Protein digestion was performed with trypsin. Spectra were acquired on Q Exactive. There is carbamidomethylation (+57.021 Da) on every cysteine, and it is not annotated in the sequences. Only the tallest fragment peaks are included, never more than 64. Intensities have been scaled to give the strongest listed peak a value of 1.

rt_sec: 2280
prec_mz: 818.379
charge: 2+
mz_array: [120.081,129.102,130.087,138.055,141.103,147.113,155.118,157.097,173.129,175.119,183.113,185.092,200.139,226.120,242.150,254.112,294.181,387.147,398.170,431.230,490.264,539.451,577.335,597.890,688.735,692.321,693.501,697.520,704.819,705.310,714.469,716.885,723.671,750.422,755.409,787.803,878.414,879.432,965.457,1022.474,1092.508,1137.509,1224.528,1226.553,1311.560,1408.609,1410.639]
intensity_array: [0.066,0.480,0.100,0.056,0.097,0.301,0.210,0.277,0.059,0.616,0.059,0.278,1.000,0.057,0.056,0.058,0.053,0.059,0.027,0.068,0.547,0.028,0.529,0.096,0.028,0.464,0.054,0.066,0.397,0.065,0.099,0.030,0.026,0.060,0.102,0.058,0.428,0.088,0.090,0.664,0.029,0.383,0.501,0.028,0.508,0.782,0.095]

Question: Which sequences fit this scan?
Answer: NIPSSDGSSVSDTVDR (99%)

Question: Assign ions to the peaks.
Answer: 200.14: a2, 1408.61: y14, 1022.47: y10, 175.12: y1, 490.26: y4, 1311.56: y13, 1224.53: y12, 692.32: y6, 878.41: y8, 704.82: y14^2, 1137.51: y11, 185.09: PS internal, 157.10: PS-CO internal, 965.46: y9

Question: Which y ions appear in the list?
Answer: y1, y4, y6, y8, y9, y10, y11, y12, y13 and y14.